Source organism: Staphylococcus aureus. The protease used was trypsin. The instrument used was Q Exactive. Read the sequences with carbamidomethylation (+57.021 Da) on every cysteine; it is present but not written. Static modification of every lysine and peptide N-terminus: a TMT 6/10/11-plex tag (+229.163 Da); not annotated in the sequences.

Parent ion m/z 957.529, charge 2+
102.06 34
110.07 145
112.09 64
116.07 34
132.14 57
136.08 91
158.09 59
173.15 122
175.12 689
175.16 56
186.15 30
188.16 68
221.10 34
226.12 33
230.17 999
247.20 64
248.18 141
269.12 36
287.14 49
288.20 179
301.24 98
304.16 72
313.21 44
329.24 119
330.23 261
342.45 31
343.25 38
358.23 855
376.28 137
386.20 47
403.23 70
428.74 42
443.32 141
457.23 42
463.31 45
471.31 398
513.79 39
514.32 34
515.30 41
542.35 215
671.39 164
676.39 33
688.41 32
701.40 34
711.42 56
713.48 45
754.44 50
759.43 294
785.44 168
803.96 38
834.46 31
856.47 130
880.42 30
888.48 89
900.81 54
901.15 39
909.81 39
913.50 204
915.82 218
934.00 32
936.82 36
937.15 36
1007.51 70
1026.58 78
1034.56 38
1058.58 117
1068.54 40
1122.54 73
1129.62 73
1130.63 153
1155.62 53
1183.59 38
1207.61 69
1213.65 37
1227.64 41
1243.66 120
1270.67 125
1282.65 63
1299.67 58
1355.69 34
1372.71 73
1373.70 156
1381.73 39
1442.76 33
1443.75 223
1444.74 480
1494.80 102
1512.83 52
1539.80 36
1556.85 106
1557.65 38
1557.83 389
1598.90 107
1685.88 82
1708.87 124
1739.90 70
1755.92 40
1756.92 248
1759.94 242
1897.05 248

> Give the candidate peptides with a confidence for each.
QIAENAGLEGSVIVER
Certainty: secure, 99%
Other candidates: n/a

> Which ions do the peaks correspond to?
230.17 -> cleaved tag | 358.23 -> b1 | 175.12 -> y1 | 471.31 -> b2 | 759.43 -> y7 | 330.23 -> a1 | 1443.75 -> y14 | 542.35 -> b3 | 913.50 -> b7 | 785.44 -> b5 | 671.39 -> b4 | 443.32 -> a2 | 856.47 -> b6 | 1243.66 -> y12 | 1058.58 -> y10 | 1494.80 -> b13-NH3 | 888.48 -> y8 | 1026.58 -> b8 | 1372.71 -> y13 | 1129.62 -> y11 | 304.16 -> y2 | 403.23 -> y3 | 112.09 -> imm. R-NH3 | 1282.65 -> b11-NH3 | 158.09 -> y1-NH3 | 1299.67 -> b11 | 1155.62 -> b9 | 287.14 -> y2-NH3 | 386.20 -> y3-NH3 | 1539.80 -> y15-NH3 | 102.06 -> imm. E

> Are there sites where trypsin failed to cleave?
There are none.

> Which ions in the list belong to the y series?
y1, y2, y3, y7, y8, y10, y11, y12, y13 and y14.